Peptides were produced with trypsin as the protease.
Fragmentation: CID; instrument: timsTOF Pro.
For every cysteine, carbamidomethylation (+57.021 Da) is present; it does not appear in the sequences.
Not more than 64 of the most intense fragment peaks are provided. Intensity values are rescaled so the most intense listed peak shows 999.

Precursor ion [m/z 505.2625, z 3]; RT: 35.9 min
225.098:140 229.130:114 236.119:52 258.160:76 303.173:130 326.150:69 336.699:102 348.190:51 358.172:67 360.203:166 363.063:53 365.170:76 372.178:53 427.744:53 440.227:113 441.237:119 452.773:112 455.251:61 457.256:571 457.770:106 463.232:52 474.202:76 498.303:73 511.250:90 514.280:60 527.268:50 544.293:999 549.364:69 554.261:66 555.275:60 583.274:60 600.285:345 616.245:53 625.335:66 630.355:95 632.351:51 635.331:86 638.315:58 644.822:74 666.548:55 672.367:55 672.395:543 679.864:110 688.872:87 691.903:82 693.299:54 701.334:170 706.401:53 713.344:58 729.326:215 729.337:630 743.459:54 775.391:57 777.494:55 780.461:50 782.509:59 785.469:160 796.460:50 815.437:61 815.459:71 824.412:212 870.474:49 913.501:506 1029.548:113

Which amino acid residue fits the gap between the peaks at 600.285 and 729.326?
The separation is 129.041, consistent with glutamate (E) at residue mass 129.043.

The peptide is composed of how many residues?
13 residues.

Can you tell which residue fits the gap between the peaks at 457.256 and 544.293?
The gap amounts to 87.037; the matching residue is serine (S) at residue mass 87.032.

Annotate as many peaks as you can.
{"225.098": "b2", "229.130": "y4²⁺", "336.699": "y6²⁺", "360.203": "y3", "365.170": "b6²⁺", "372.178": "b3", "440.227": "y4-NH3", "457.256": "y4", "457.770": "y8²⁺", "527.268": "y5-NH3", "544.293": "y5", "600.285": "b5", "672.395": "y6", "679.864": "y12-H2O²⁺", "688.872": "y12²⁺", "701.334": "a6", "729.326": "b6", "785.469": "y7", "824.412": "b7-H2O", "1029.548": "y9"}

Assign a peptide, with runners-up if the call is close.
* HSFLDELKSPNAR 0.99

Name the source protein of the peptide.
Pumilio homolog 5 (APUM5, Q9LJX4), residues 610 to 622 (other genes whose proteins hold it: 3).